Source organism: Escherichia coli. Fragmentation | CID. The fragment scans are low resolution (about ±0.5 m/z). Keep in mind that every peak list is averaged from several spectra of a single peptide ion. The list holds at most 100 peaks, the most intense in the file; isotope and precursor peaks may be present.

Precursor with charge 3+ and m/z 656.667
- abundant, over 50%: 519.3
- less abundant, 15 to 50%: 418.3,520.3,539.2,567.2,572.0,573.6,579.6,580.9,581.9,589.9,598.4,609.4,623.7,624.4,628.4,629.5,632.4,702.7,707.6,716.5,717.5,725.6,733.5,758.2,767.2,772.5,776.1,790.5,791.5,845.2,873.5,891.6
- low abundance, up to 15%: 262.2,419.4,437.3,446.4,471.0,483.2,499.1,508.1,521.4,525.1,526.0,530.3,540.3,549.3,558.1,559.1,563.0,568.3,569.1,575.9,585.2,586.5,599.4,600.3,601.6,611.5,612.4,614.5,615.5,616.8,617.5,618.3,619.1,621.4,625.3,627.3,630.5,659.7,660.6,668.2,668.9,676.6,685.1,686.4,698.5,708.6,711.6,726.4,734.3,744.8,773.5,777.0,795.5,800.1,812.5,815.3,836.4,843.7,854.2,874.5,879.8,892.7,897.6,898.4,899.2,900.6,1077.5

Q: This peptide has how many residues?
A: Residues: 19.

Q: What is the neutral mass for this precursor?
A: 1966.979 Da, where the mass equals 3 times (m/z − 1.00728).

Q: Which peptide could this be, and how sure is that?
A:
1. ITHFVSSM[+15.9949]GTTGTITGVSR 0.99

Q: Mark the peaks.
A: y2 (262.2), y4 (418.3), y4 13C (419.4), y9^2 (446.4), y5 (519.3), y5 13C (520.3), b11-H2O^2 (580.9), b11^2 or y12-H2O^2 (589.9), b5 (598.4), y6 (632.4), b13^2 (668.9), b14-H2O^2 or y7-NH3 (716.5), b14^2 (725.6), y7 (733.5), b15-H2O^2 (767.2), b7 (772.5), b15^2 (776.1), y8 (790.5), y8 13C (791.5), b17^2 (854.2), y9 (891.6), y9 13C (892.7), b18^2 (897.6), b10 (1077.5)

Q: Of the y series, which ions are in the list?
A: y2, y4, y5, y6, y7, y8 and y9.

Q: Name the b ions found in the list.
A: b5, b7, b10, b13, b14, b15, b17 and b18.